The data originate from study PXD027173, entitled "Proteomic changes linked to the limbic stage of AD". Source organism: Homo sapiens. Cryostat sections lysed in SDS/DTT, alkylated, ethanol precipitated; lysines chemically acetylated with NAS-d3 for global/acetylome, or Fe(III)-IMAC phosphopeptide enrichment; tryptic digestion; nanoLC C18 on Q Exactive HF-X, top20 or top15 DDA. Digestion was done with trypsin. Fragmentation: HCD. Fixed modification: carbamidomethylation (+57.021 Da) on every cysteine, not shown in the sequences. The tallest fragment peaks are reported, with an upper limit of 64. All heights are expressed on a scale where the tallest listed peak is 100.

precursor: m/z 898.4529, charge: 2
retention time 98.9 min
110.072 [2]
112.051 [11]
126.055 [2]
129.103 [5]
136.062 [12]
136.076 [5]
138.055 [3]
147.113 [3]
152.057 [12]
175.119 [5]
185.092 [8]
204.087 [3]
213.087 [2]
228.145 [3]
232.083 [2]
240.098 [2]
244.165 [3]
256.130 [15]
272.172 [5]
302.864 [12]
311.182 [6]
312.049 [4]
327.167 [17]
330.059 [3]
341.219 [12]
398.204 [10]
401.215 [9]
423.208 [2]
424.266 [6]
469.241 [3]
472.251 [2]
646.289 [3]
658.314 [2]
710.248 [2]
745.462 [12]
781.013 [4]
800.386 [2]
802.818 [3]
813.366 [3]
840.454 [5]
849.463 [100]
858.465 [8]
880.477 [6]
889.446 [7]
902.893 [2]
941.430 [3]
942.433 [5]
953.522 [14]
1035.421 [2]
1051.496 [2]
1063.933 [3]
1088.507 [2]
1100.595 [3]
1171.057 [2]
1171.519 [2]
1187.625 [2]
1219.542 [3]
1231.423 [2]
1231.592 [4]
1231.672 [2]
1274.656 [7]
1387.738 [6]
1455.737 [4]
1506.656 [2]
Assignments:
mz,ion
175.12,y1
1100.60,y10
1187.63,y11
1274.66,y12
1387.74,y13
228.15,b2
311.18,b3-H3PO4
424.27,b4-H3PO4
849.46,prec-H3PO4++
889.45,prec-H2O++
Rank 1: RAT[Phospho]ISSPLELEGTVSR
Match confidence: 90%
Other possibilities: n/a
PTMs: phosphorylation on T3
Formula: C72H127N22O29P
Precursor error: +2.0 ppm
Bonds covered: 6 of 15
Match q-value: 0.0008
Protein: BLOC-1-related complex subunit 6 (BORCS6, Q96GS4)
Protein positions: 194-209
Precursor neutral mass: 1794.891 Da